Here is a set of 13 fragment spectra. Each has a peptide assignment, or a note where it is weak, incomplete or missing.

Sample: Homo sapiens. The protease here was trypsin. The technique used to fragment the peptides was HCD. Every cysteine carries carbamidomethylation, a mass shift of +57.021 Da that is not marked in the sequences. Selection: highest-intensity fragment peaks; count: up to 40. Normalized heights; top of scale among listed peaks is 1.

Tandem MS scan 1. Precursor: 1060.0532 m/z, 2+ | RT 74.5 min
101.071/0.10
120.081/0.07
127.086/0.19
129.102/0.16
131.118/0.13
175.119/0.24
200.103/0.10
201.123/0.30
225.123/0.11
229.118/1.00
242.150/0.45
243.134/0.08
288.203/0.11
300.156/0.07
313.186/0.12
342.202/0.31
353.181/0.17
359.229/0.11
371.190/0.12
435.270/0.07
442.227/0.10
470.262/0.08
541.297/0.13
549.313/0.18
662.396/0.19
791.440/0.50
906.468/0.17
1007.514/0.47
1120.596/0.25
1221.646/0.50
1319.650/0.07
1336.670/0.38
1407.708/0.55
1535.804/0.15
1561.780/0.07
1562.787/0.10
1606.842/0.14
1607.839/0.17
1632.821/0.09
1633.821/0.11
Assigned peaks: 175.119 (y1), 288.203 (y2), 435.270 (y3), 549.313 (y4), 662.396 (y5), 791.440 (y6), 906.468 (y7), 1007.514 (y8), 1120.596 (y9), 1221.646 (y10), 1336.670 (y11), 1407.708 (y12), 229.118 (b2), 342.202 (b3), 470.262 (b4), 541.297 (b5), 1319.650 (y11-NH3), 1561.780 (y13-NH3), 1632.821 (y14-NH3), 201.123 (a2), 200.103 (int(QA)), 225.123 (int(EL-H2O)), 242.150 (int(LQ)), 243.134 (int(EL)), 313.186 (int(LQA)), 353.181 (int(ELQ-H2O)), 371.190 (int(ELQ)), 442.227 (int(ELQA)), 101.071 (immonium Q), 120.081 (immonium F), 1562.787 (y13-NH3 13C), 1633.821 (y14-NH3 13C)
Possible sequences:
  VELQAK(+43.01)ADTLTDEINFLR 0.98
Monoisotopic mass: 2118.0957 Da

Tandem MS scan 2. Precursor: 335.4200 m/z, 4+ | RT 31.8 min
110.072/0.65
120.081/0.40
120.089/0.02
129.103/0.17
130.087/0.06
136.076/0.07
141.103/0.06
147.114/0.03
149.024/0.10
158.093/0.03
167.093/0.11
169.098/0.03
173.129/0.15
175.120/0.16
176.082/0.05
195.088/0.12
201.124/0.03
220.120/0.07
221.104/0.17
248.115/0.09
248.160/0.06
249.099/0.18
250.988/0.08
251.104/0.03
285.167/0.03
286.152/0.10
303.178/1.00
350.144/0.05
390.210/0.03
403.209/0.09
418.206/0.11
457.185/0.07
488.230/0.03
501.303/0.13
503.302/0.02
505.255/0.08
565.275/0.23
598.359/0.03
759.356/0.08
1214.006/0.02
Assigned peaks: 175.120 (y1), 303.178 (y2), 418.206 (y3), 565.275 (y4), 759.356 (y6), 158.093 (y1-NH3), 285.167 (y2-H2O), 286.152 (y2-NH3), 167.093 (int(GH-CO)), 173.129 (int(TV-CO)), 195.088 (int(GH)), 201.124 (int(TV)), 457.185 (int(GHFD)), 110.072 (immonium H), 120.081 (immonium F)
Possible sequences:
  LQ(+0.98)HTVGHFDQR 0.98
Monoisotopic mass: 1337.6476 Da

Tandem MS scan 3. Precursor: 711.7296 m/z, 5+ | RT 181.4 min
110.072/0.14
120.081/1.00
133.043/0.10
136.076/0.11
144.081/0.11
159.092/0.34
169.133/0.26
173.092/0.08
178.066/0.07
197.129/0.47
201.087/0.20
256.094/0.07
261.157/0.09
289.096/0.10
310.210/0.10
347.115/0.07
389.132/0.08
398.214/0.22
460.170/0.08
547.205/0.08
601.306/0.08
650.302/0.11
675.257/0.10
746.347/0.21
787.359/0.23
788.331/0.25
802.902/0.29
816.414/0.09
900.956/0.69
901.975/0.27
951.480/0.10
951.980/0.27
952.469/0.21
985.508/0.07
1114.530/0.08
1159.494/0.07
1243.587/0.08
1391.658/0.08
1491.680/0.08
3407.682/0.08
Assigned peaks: 261.157 (y2), 398.214 (y3), 650.302 (y5), 787.359 (y6), 985.508 (y8), 1114.530 (y9), 1243.587 (y10), 1491.680 (y12), 746.347 (y12++), 802.902 (y13++), 900.956 (y15++), 951.480 (y16++), 201.087 (b2), 547.205 (b4), 675.257 (b5), 788.331 (b6), 173.092 (a2), 169.133 (int(PV-CO)), 197.129 (int(PV)), 289.096 (int(CQ)), 310.210 (int(PVL)), 347.115 (int(WC)), 389.132 (int(DGTD)), 110.072 (immonium H), 120.081 (immonium F), 133.043 (immonium C(cam)), 159.092 (immonium W)
Possible sequences:
  AEWCQIFDGTDACVTPVLTFEEVVHHDHNK 0.99
Monoisotopic mass: 3553.6031 Da

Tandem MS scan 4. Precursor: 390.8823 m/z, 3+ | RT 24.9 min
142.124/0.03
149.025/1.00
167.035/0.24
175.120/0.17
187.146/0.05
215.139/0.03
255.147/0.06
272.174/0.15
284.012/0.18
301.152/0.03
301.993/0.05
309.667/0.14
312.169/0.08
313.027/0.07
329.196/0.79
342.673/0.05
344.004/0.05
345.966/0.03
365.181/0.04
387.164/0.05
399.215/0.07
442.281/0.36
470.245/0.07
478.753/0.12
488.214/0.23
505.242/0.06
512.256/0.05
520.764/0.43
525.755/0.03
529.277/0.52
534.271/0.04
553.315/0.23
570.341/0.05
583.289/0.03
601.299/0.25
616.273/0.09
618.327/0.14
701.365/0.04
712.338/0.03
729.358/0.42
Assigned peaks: 175.120 (y1), 272.174 (y2), 329.196 (y3), 442.281 (y4), 570.341 (y5), 478.753 (y8++), 529.277 (y9++), 215.139 (b2), 601.299 (b5), 301.152 (b5++), 729.358 (b6), 365.181 (b6++), 255.147 (y2-NH3), 312.169 (y3-NH3), 553.315 (y5-NH3), 520.764 (y9-NH3++), 583.289 (b5-H2O), 712.338 (b6-NH3), 187.146 (a2), 701.365 (a6), 387.164 (int(RDD)), 488.214 (int(TRDD))
Possible sequences:
  LTRDDQLGPR 0.99
Monoisotopic mass: 1169.6153 Da

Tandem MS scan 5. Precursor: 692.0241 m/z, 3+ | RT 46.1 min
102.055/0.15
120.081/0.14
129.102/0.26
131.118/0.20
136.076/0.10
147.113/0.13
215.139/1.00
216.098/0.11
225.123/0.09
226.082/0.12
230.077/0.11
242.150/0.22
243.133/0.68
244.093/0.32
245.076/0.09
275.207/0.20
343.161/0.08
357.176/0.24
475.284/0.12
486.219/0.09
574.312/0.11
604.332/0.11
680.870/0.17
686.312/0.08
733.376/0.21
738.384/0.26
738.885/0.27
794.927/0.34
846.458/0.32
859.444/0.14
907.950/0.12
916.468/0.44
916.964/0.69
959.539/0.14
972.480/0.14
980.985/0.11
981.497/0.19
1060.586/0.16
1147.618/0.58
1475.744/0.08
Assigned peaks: 147.113 (y1), 275.207 (y2), 475.284 (y4), 604.332 (y5), 733.376 (y6), 846.458 (y7), 959.539 (y8), 1060.586 (y9), 1147.618 (y10), 574.312 (y10++), 680.870 (y12++), 1475.744 (y13), 738.384 (y13++), 794.927 (y14++), 859.444 (y15++), 916.964 (y16++), 980.985 (y17++), 242.150 (b2), 357.176 (b3), 486.219 (b4), 129.102 (y1-H2O), 907.950 (y16-H2O++), 972.480 (y17-NH3++), 225.123 (b2-NH3), 215.139 (int(TL)), 216.098 (int(QN(+0.98)-CO)), 230.077 (int(DN)), 243.133 (int(EL)), 244.093 (int(QN(+0.98))), 245.076 (int(N(+0.98)E)), 343.161 (int(LDN)), 102.055 (immonium E), 738.885 (y13++ 13C)
Possible sequences:
  LQN(+0.98)ELDNVSTLLEEAEKK 0.75
  LQ(+0.98)NELDNVSTLLEEAEKK 0.25
Same sequence; the site is what is uncertain.

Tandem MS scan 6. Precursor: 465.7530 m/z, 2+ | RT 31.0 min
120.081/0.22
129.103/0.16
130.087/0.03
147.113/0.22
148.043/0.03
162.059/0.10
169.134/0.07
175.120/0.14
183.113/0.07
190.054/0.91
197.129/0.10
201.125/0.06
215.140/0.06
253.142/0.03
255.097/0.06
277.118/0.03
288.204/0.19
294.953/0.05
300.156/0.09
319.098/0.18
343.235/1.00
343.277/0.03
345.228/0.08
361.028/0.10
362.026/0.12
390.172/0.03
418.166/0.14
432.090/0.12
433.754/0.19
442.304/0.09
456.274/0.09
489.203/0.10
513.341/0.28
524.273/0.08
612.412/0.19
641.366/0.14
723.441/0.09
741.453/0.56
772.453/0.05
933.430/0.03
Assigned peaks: 147.113 (y1), 343.235 (y3), 442.304 (y4), 513.341 (y5), 612.412 (y6), 741.453 (y7), 190.054 (b1), 319.098 (b2), 418.166 (b3), 489.203 (b4), 129.103 (y1-H2O), 130.087 (y1-NH3), 723.441 (y7-H2O), 255.097 (b2-CH4SO), 524.273 (b5-CH4SO), 162.059 (a1), 390.172 (a3), 433.754 (precursor-CH4SO++), 169.134 (int(VP-CO)), 197.129 (int(VP)), 300.156 (int(EVA))
Possible sequences:
  (+42.01)-M(+15.99)EVAVPVK 0.99
Monoisotopic mass: 929.4892 Da

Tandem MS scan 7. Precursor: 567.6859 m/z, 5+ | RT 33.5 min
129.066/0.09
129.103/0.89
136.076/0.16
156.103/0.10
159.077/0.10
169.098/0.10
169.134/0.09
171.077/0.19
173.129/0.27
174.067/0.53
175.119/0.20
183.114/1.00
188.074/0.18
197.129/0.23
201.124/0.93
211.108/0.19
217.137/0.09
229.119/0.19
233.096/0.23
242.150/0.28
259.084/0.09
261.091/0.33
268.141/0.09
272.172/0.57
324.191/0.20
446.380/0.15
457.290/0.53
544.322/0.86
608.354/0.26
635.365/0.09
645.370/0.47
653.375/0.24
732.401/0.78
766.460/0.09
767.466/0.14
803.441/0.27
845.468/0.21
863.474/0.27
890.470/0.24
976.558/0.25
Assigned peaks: 175.119 (y1), 272.172 (y2), 457.290 (y4), 544.322 (y5), 645.370 (y6), 732.401 (y7), 803.441 (y8), 890.470 (y9), 229.119 (b2), 211.108 (b2-H2O), 324.191 (b3-H2O), 608.354 (b5-H2O), 863.474 (b8-H2O), 976.558 (b9-H2O), 201.124 (a2), 159.077 (int(AS)), 169.098 (int(PA)), 242.150 (int(LQ))
Possible sequences:
  EVLQRPASIM(+15.99)ESDKGWTSASTSGKPR 0.90
Monoisotopic mass: 2833.4029 Da

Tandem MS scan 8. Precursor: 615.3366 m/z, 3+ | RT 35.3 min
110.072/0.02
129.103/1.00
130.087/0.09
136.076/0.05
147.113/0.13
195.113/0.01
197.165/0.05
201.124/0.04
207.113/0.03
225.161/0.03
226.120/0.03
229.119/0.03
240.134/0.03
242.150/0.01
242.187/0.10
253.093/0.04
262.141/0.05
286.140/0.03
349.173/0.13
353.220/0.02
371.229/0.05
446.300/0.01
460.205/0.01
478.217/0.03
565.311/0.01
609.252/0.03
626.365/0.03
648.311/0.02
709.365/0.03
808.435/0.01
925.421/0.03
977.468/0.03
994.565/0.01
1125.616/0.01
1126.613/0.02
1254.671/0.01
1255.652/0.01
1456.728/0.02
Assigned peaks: 147.113 (y1), 262.141 (y2), 349.173 (y3), 478.217 (y4), 609.252 (y5), 977.468 (y9), 242.187 (b2), 371.229 (b3), 129.103 (y1-H2O), 130.087 (y1-NH3), 460.205 (y4-H2O), 225.161 (b2-NH3), 353.220 (b3-H2O)
Possible sequences:
  LKEVLQRPASIMESDK 0.99
Monoisotopic mass: 1842.9873 Da

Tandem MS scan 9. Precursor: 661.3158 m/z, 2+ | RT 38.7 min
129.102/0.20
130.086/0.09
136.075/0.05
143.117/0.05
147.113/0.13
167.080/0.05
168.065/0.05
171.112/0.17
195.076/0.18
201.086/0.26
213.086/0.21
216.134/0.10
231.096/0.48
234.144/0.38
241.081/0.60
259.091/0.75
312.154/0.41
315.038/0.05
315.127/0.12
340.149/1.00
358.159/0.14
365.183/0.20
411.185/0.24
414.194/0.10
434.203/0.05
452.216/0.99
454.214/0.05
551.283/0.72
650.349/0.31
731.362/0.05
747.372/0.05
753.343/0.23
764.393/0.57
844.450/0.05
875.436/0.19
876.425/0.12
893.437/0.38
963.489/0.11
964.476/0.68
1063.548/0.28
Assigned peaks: 147.113 (y1), 234.144 (y2), 365.183 (y3), 452.216 (y4), 551.283 (y5), 650.349 (y6), 764.393 (y7), 893.437 (y8), 964.476 (y9), 1063.548 (y10), 259.091 (b2), 358.159 (b3), 129.102 (y1-H2O), 130.086 (y1-NH3), 216.134 (y2-H2O), 434.203 (y4-H2O), 747.372 (y7-NH3), 241.081 (b2-H2O), 340.149 (b3-H2O), 411.185 (b4-H2O), 753.343 (b7-H2O), 231.096 (a2), 143.117 (int(VA-CO)), 171.112 (int(VA)), 201.086 (int(AQ(+0.98))), 315.127 (int(AQ(+0.98)N)), 414.194 (int(VAQ(+0.98)N))
Possible sequences:
  EEVAQ(+0.98)NVVSMSK 0.98
Monoisotopic mass: 1320.6231 Da

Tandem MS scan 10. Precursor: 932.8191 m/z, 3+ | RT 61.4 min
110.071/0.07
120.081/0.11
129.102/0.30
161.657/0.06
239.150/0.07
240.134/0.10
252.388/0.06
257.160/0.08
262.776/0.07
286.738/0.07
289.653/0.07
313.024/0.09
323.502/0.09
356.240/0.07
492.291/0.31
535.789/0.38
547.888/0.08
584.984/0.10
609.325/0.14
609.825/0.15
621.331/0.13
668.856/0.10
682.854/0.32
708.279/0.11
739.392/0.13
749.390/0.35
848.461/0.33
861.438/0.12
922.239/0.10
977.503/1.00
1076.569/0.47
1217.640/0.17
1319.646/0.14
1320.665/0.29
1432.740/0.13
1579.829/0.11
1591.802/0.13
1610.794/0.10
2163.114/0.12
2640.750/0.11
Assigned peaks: 492.291 (y4), 621.331 (y5), 749.390 (y6), 848.461 (y7), 977.503 (y8), 1076.569 (y9), 1319.646 (y11), 1432.740 (y12), 257.160 (b2), 739.392 (b6), 535.789 (b9++), 1217.640 (b10), 609.325 (b10++), 682.854 (b11++), 239.150 (b2-H2O), 240.134 (b2-NH3), 120.081 (b2-H2O++), 110.071 (immonium H), 609.825 (b10++ 13C)
Possible sequences:
  KQPFTHFLAFFLNEVEVQEGFLR 0.99
Monoisotopic mass: 2795.4435 Da

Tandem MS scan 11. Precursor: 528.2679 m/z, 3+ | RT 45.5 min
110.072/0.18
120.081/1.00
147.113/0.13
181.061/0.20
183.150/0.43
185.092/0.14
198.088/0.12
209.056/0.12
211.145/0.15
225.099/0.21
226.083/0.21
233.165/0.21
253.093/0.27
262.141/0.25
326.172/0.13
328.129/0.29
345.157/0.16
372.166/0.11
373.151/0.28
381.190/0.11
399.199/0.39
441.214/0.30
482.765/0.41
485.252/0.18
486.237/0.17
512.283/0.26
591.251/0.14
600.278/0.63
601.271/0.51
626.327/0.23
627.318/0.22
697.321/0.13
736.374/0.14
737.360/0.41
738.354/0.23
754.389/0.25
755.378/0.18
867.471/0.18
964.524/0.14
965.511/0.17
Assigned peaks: 147.113 (y1), 262.141 (y2), 399.199 (y3), 512.283 (y4), 626.327 (y5), 754.389 (y6), 867.471 (y7), 964.524 (y8), 482.765 (y8++), 381.190 (y3-H2O), 736.374 (y6-H2O), 737.360 (y6-NH3), 225.099 (b2-H2O), 226.083 (b2-NH3), 372.166 (b3-H2O), 373.151 (b3-NH3), 485.252 (b4-H2O), 486.237 (b4-NH3), 600.278 (b5-H2O), 183.150 (int(PL-CO)), 211.145 (int(PL)), 253.093 (int(HD)), 326.172 (int(IDP)), 110.072 (immonium H), 120.081 (immonium F)
Possible sequences:
  QNFIDPLQNLHDK isolated at M+1 0.85
Monoisotopic mass: 1580.7947 Da

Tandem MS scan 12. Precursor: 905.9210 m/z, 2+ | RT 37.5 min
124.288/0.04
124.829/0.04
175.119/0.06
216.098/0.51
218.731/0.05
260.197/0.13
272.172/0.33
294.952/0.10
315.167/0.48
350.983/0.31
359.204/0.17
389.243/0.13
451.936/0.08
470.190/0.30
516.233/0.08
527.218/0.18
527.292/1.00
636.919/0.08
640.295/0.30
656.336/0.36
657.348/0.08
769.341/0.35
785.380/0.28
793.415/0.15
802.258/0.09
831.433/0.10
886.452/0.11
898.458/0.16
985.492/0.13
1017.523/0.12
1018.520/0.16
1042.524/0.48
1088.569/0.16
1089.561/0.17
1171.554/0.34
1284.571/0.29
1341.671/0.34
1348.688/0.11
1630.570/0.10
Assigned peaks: 175.119 (y1), 272.172 (y2), 359.204 (y3), 527.292 (y5), 656.336 (y6), 785.380 (y7), 898.458 (y8), 985.492 (y9), 1042.524 (y10), 1171.554 (y11), 1341.671 (y13), 470.190 (b4), 527.218 (b5), 640.295 (b6), 769.341 (b7), 1284.571 (b12)
Possible sequences:
  DPEQGLEGSLEQ(+0.98)PASPR 0.90
Monoisotopic mass: 1809.8381 Da

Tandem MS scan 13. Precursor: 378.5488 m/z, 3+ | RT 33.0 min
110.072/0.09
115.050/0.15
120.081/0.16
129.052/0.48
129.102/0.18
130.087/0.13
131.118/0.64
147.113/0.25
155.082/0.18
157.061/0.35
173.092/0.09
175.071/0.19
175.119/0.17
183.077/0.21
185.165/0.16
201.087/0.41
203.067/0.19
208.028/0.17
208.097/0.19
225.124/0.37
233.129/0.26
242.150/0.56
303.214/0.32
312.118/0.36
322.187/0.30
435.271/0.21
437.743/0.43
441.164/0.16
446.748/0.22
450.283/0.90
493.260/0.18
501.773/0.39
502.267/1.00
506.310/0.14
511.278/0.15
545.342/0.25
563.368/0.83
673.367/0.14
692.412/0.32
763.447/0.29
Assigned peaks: 147.113 (y1), 303.214 (y2), 450.283 (y3), 563.368 (y4), 692.412 (y5), 763.447 (y6), 446.748 (y7++), 242.150 (b2), 129.102 (y1-H2O), 130.087 (y1-NH3), 437.743 (y7-H2O++), 501.773 (y8-H2O++), 502.267 (y8-NH3++), 225.124 (b2-NH3), 173.092 (int(EA-CO)), 183.077 (int(EA-H2O)), 201.087 (int(EA)), 120.081 (immonium F)
Possible sequences:
  LQEAELFRK 0.99
Monoisotopic mass: 1132.6241 Da